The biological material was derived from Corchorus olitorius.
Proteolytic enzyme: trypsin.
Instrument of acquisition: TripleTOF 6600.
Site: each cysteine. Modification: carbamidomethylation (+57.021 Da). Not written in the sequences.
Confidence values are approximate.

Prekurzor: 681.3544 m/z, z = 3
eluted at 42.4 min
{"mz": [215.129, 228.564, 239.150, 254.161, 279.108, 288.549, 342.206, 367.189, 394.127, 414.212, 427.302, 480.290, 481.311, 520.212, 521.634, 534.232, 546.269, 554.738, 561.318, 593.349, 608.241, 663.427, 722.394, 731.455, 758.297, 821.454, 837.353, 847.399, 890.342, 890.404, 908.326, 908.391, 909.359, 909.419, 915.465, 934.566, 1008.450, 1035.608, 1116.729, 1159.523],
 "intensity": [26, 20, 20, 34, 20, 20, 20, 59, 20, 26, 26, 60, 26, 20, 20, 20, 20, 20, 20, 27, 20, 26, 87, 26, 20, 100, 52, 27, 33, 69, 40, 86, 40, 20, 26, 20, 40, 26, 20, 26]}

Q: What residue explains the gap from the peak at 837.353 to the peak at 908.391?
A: That is a gap of 71.038, so it matches alanine (A) (residue mass 71.037).

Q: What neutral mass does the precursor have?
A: Taking the proton mass 1.00728 off the m/z and then multiplying by 3 gives 2041.041 Da.

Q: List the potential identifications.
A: {"GPGTTM(ox)EFAVTLVELLYGK": 0.98}

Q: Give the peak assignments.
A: 821.454 y7; 722.394 y6; 908.391 b9; 480.290 y4; 367.189 y3; 837.353 b8; 890.342 b9-H2O; 593.349 y5; 414.212 b5; 1035.608 y9; 342.206 internal LVE; 934.566 y8

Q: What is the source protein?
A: ThiJ/PfpI (COLO4_17592, A0A1R3JC81), residues 201 to 219.

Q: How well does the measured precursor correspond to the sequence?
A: The calculated m/z is 681.3553, so the error is -1.4 ppm.